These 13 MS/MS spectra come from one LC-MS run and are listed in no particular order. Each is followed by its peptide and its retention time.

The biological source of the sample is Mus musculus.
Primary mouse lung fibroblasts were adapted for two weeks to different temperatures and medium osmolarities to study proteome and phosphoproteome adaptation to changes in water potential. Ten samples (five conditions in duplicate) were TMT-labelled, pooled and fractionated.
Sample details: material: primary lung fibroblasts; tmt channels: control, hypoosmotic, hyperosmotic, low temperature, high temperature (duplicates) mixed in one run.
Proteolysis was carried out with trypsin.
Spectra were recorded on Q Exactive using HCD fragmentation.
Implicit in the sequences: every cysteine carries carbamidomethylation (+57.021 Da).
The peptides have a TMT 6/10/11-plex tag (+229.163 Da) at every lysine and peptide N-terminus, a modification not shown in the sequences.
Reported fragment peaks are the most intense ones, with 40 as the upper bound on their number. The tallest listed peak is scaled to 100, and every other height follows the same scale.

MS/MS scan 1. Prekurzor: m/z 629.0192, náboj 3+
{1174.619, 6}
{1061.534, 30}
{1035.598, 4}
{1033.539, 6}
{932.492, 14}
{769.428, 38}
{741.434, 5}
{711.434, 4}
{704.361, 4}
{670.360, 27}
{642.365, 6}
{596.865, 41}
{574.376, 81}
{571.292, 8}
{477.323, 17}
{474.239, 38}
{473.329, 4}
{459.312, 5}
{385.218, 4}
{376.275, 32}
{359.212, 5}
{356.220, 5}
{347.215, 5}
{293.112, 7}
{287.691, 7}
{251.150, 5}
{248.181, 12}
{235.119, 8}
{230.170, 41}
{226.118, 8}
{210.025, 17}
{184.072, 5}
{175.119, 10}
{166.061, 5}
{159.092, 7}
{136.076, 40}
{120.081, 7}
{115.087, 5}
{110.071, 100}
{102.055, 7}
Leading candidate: EDPVVYEIHPTK
P(correct): 0.99
Also possible: none
Annotated peaks: 102.055 imm. E, 110.071 imm. H, 136.076 imm. Y, 230.170 tag ion, 235.119 int. HP, 251.150 int. IH, 287.691 y3(2+), 293.112 int. YE, 347.215 y4-H2O(2+), 356.220 y4(2+), 359.212 b1, 376.275 y1, 459.312 y2-H2O, 474.239 b2, 477.323 y2, 571.292 b3, 574.376 y3, 642.365 a4, 670.360 b4, 711.434 y4, 741.434 a5, 769.428 b5, 932.492 b6, 1033.539 a7, 1061.534 b7, 1174.619 b8
RT: 91.4 min

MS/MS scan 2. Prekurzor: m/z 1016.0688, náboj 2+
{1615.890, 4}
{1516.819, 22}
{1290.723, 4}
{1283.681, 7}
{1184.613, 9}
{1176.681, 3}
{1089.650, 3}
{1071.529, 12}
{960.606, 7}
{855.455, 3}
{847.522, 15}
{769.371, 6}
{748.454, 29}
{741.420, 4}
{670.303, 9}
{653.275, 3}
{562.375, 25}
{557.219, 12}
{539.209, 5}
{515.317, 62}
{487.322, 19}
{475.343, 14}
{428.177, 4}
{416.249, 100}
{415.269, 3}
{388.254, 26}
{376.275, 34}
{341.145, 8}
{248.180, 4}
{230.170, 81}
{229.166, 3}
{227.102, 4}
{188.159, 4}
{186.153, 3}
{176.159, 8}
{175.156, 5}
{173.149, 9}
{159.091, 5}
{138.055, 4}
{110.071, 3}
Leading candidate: WVPENSEIVWSVK
P(correct): 0.99
Also possible: none
Annotated peaks: 159.091 imm. W, 227.102 int. PE, 230.170 tag ion, 341.145 int. PEN, 376.275 y1, 388.254 a1, 416.249 b1, 428.177 int. PENS, 475.343 y2, 487.322 a2, 515.317 b2, 557.219 int. PENSE, 562.375 y3, 670.303 int. PENSEI, 748.454 y4, 847.522 y5, 855.455 b5, 960.606 y6, 1071.529 b7, 1089.650 y7, 1176.681 y8, 1184.613 b8, 1283.681 b9, 1290.723 y9, 1516.819 y11, 1615.890 y12
RT: 141.9 min

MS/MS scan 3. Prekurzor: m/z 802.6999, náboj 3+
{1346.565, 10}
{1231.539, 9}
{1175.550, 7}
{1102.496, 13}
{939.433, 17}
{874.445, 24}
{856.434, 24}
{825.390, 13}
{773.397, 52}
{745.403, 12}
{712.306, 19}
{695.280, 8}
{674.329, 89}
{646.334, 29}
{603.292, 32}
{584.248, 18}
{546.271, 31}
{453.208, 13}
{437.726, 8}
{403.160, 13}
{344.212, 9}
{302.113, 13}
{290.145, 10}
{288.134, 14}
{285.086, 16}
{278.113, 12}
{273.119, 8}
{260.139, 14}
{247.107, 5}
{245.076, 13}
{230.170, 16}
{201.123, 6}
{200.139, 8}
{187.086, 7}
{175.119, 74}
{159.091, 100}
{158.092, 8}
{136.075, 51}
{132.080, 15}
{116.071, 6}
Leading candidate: NSDGAVTWDEYNIQMYDR
P(correct): 0.99
Also possible: none
Annotated peaks: 136.075 imm. Y, 158.092 y1-NH3, 159.091 imm. W, 175.119 y1, 201.123 int. VT, 230.170 tag ion, 245.076 int. DE, 260.139 int. TW-CO, 273.119 y2-NH3, 278.113 int. YN, 288.134 int. TW, 290.145 y2, 302.113 int. WD, 344.212 b1, 403.160 int. TWD, 453.208 y3, 546.271 b3, 584.248 y4, 603.292 b4, 646.334 a5, 674.329 b5, 695.280 y5-NH3, 712.306 y5, 745.403 a6, 773.397 b6, 825.390 y6, 856.434 b7-H2O, 874.445 b7, 939.433 y7, 1102.496 y8, 1175.550 b9, 1231.539 y9, 1346.565 y10
RT: 118.0 min

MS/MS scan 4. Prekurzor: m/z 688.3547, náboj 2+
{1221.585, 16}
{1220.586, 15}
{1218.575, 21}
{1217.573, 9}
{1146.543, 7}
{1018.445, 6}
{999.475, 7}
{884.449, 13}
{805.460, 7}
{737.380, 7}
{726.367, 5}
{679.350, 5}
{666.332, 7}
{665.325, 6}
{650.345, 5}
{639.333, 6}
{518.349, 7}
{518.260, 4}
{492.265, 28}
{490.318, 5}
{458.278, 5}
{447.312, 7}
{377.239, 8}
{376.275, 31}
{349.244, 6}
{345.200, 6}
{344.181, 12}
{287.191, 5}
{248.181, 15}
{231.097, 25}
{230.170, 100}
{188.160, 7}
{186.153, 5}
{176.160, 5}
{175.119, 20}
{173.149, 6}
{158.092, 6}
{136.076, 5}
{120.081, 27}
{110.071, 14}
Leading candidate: FDFSCNK
P(correct): 0.99
Also possible: none
Annotated peaks: 120.081 imm. F, 230.170 tag ion, 349.244 a1, 376.275 y1, 377.239 b1, 490.318 y2, 492.265 b2, 639.333 b3, 650.345 y3, 679.350 prec-H2O(2+), 726.367 b4, 737.380 y4, 884.449 y5, 999.475 y6
RT: 95.0 min

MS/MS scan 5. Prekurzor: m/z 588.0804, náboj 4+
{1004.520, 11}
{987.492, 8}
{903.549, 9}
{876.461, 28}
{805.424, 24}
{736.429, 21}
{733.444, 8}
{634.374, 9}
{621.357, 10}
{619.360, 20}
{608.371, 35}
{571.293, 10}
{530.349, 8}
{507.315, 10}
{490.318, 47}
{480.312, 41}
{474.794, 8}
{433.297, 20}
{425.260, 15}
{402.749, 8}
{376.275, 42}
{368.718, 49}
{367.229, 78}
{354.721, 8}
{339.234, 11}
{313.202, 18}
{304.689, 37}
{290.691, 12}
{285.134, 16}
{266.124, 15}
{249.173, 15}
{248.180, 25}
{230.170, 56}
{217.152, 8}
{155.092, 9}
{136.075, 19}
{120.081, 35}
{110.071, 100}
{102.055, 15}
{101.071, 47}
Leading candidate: HIQQIVLFHQAGEEGGK
P(correct): 0.99
Also possible: none
Annotated peaks: 101.071 imm. Q, 102.055 imm. E, 110.071 imm. H, 120.081 imm. F, 217.152 y2(2+), 230.170 tag ion, 266.124 int. HQ, 285.134 int. FH, 304.689 b3(2+), 339.234 a1, 367.229 b1, 368.718 b4(2+), 376.275 y1, 425.260 b5(2+), 433.297 y2, 474.794 b6(2+), 480.312 b2, 490.318 y3, 571.293 y9(2+), 608.371 b3, 619.360 y4, 736.429 b4, 805.424 y6, 876.461 y7, 987.492 y8-NH3, 1004.520 y8
RT: 100.4 min

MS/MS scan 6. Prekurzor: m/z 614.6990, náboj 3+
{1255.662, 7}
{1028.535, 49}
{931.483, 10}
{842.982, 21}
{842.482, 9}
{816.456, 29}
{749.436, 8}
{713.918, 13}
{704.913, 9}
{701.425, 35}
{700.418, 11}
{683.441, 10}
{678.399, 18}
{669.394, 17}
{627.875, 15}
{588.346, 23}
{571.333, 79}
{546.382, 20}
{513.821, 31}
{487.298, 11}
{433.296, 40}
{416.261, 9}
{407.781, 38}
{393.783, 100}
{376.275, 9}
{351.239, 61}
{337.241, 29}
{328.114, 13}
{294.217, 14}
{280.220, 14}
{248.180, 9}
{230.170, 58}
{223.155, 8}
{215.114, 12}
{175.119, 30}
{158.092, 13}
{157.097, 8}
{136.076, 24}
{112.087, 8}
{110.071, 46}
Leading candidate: KNLPDDITAALGR
P(correct): 0.99
Also possible: none
Annotated peaks: 112.087 imm. R-NH3, 158.092 y1-NH3, 175.119 y1, 215.114 y2-NH3, 230.170 tag ion, 294.217 b1(2+), 328.114 int. PDD, 351.239 b2(2+), 407.781 b3(2+), 416.261 y4, 487.298 y5, 513.821 b5(2+), 571.333 b6(2+), 588.346 y6, 627.875 b7(2+), 669.394 b8-H2O(2+), 678.399 b8(2+), 701.425 y7, 704.913 b9-H2O(2+), 713.918 b9(2+), 749.436 b10(2+), 816.456 y8, 931.483 y9, 1028.535 y10, 1255.662 y12
RT: 117.1 min

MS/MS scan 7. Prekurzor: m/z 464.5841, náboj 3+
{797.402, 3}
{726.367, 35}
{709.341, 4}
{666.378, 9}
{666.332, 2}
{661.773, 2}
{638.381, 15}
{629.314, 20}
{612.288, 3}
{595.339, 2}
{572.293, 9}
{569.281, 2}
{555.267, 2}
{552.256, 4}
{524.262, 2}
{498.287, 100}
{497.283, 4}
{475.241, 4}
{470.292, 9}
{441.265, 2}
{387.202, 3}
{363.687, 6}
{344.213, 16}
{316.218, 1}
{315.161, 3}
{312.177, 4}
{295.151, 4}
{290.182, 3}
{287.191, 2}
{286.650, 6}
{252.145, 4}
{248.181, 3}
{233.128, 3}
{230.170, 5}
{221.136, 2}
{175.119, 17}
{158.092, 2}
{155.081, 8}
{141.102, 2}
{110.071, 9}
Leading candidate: GGPGPAPGPYHR
P(correct): 0.99
Also possible: none
Annotated peaks: 110.071 imm. H, 155.081 int. GP, 158.092 y1-NH3, 175.119 y1, 230.170 tag ion, 286.650 y4(2+), 287.191 b1, 295.151 y2-NH3, 312.177 y2, 315.161 y5(2+), 316.218 a2, 344.213 b2, 363.687 y6(2+), 441.265 b3, 470.292 a4, 475.241 y3, 498.287 b4, 552.256 int. PGPYH, 555.267 y4-NH3, 572.293 y4, 595.339 b5, 612.288 y5-NH3, 629.314 y5, 638.381 a6, 666.378 b6, 709.341 y6-NH3, 726.367 y6, 797.402 y7
RT: 43.5 min

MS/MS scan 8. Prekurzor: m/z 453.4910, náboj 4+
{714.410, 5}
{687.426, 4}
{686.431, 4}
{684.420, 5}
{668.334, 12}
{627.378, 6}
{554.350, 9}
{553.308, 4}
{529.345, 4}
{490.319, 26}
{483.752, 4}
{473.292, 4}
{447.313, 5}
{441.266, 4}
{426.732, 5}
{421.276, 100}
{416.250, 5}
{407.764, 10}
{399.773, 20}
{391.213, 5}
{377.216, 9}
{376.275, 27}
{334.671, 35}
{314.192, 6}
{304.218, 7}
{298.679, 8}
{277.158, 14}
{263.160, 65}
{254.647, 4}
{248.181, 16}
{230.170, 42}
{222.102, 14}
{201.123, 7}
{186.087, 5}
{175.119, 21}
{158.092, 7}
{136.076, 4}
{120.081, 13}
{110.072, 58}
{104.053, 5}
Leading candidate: WHDIANMSHNK
P(correct): 0.99
Also possible: none
Annotated peaks: 104.053 imm. M, 110.072 imm. H, 230.170 tag ion, 277.158 b2(2+), 314.192 y3(2+), 334.671 b3(2+), 376.275 y1, 391.213 b4(2+), 416.250 b1, 426.732 b5(2+), 473.292 y2-NH3, 483.752 b6(2+), 490.319 y2, 553.308 b2, 627.378 y3, 668.334 b3, 714.410 y4
RT: 80.7 min

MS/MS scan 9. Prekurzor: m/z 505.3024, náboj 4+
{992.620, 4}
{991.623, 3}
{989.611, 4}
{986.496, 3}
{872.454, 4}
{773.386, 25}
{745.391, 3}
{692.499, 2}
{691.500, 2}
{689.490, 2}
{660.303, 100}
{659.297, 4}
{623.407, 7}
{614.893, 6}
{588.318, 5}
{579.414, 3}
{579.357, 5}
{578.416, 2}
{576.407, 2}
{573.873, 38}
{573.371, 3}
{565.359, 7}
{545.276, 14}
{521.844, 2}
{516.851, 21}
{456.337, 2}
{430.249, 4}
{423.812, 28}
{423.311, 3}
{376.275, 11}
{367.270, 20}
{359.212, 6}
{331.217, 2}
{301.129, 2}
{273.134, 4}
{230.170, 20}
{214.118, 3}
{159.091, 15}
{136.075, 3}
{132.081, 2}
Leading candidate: EADDIVNWLKK
P(correct): 0.99
Also possible: none
Annotated peaks: 159.091 imm. W, 214.118 int. VN, 230.170 tag ion, 273.134 int. NW-CO, 301.129 int. NW, 331.217 a1, 359.212 b1, 367.270 y2(2+), 376.275 y1, 423.812 y3(2+), 430.249 b2, 516.851 y4(2+), 545.276 b3, 565.359 y5-NH3(2+), 573.873 y5(2+), 614.893 y6-NH3(2+), 623.407 y6(2+), 660.303 b4, 745.391 a5, 773.386 b5, 872.454 b6, 986.496 b7
RT: 139.9 min

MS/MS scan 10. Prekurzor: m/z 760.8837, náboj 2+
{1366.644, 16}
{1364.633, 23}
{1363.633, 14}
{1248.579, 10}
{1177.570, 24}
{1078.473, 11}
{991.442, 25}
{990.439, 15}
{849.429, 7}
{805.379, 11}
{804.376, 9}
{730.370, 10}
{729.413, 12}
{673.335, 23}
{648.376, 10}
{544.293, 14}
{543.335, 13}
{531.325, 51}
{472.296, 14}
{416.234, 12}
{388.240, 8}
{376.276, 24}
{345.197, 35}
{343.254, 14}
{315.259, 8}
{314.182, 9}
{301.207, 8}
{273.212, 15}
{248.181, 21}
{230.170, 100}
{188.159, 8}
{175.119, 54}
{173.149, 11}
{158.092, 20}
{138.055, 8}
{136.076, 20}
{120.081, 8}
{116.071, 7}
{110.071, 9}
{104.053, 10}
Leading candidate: DAQEMADSLGVR
P(correct): 0.99
Also possible: none
Annotated peaks: 104.053 imm. M, 158.092 y1-NH3, 175.119 y1, 230.170 tag ion, 314.182 y3-NH3, 345.197 b1, 388.240 a2, 416.234 b2, 531.325 y5, 544.293 b3, 673.335 b4, 804.376 b5, 990.439 b7
RT: 88.7 min

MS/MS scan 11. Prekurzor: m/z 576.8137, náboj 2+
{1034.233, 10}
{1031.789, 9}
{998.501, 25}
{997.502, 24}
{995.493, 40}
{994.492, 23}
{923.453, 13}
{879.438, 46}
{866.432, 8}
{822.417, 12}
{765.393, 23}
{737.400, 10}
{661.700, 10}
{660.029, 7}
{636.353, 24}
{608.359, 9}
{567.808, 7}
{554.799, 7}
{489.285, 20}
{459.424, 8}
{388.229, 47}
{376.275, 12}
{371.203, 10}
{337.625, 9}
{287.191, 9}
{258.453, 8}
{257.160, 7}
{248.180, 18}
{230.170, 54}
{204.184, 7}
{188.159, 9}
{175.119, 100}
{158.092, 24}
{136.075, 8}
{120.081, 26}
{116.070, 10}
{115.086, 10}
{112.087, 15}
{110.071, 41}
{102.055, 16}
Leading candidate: GTTFEGGVR
P(correct): 0.99
Also possible: none
Annotated peaks: 102.055 imm. E, 112.087 imm. R-NH3, 120.081 imm. F, 158.092 y1-NH3, 175.119 y1, 230.170 tag ion, 257.160 y2-NH3, 287.191 b1, 371.203 y4-NH3, 388.229 y4, 489.285 b3, 567.808 prec-H2O(2+), 608.359 a4, 636.353 b4, 737.400 a5, 765.393 b5, 822.417 b6, 866.432 y8, 879.438 b7
RT: 57.6 min

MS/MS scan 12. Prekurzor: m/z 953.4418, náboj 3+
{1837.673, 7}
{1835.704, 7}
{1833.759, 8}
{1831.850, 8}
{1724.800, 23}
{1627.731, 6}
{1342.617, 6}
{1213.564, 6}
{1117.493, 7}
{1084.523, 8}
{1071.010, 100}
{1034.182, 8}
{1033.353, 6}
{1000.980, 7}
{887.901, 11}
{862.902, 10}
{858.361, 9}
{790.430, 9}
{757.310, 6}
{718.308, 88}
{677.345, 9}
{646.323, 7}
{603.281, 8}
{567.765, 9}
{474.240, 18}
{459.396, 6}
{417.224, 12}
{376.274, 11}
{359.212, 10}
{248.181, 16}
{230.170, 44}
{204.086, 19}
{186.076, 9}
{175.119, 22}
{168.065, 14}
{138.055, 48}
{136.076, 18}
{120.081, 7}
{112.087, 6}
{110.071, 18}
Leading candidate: EDEDPYRPPTSEELLTAYGCMR
P(correct): 0.99
Also possible: none
Annotated peaks: 112.087 imm. R-NH3, 136.076 imm. Y, 175.119 y1, 230.170 tag ion, 359.212 b1, 417.224 int. PYR, 474.240 b2, 567.765 b7(2+), 603.281 b3, 718.308 b4, 757.310 y6, 858.361 y7, 862.902 y15(2+), 887.901 b13(2+), 1000.980 b15(2+), 1071.010 y18(2+), 1084.523 y9, 1117.493 b7-NH3, 1213.564 y10, 1342.617 y11, 1627.731 y14, 1724.800 y15
RT: 123.1 min

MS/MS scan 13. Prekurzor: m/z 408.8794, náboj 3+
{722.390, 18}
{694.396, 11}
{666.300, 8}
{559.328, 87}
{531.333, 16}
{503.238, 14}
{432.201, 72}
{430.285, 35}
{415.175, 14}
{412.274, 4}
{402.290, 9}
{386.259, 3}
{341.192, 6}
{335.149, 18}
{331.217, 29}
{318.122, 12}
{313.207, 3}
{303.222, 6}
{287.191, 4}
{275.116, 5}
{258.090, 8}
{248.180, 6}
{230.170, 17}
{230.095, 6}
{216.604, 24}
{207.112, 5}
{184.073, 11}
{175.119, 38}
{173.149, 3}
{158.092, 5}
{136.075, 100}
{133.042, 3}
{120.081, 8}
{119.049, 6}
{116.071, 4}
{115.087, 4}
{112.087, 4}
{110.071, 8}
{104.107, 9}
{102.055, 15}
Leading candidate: TVEYAPCR
P(correct): 0.99
Also possible: none
Annotated peaks: 102.055 imm. E, 112.087 imm. R-NH3, 133.042 imm. C(cam), 136.075 imm. Y, 158.092 y1-NH3, 175.119 y1, 216.604 y3(2+), 230.095 int. PC-CO, 230.170 tag ion, 258.090 int. PC, 303.222 a1, 318.122 y2-NH3, 331.217 b1, 335.149 y2, 402.290 a2, 412.274 b2-H2O, 415.175 y3-NH3, 430.285 b2, 432.201 y3, 503.238 y4, 531.333 a3, 559.328 b3, 666.300 y5, 694.396 a4, 722.390 b4
RT: 55.1 min